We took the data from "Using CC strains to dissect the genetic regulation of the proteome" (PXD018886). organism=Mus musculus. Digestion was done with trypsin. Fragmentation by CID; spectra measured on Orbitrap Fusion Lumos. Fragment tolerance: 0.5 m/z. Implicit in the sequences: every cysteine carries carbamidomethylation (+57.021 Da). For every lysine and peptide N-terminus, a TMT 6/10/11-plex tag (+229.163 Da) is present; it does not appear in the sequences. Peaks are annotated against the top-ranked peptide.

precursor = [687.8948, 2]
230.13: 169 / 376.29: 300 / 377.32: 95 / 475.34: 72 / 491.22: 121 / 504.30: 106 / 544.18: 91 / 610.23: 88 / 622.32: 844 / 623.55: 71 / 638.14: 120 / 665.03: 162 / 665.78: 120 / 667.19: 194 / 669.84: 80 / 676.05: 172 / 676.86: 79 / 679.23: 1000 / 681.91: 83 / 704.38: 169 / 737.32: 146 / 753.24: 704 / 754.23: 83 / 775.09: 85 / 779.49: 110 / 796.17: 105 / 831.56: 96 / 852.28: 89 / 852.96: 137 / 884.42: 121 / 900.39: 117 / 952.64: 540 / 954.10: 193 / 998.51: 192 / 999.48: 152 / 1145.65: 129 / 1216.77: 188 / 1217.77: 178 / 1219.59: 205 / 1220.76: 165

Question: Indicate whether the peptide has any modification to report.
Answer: Modifications to report: none.

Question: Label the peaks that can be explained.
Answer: y1 at 376.29; y2 at 475.34; b2 at 491.22; a3 at 610.23; y3 at 622.32; b3 at 638.14; precursor-18^2 at 679.23; y4 at 737.32; b4 at 753.24; b4+i at 754.23; y5 at 884.42; b5 at 900.39; y6 at 998.51; b6 at 999.48

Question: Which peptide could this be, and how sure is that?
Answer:
1) FNFDFVK | confident

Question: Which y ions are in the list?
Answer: y1, y2, y3, y4, y5 and y6.

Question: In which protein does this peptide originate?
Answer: Ubiquitin carboxyl-terminal hydrolase 40 (Usp40, Q8BWR4), residues 249 to 255.

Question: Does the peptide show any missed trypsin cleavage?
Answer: No, none.

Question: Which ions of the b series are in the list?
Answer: b2, b3, b4, b5 and b6.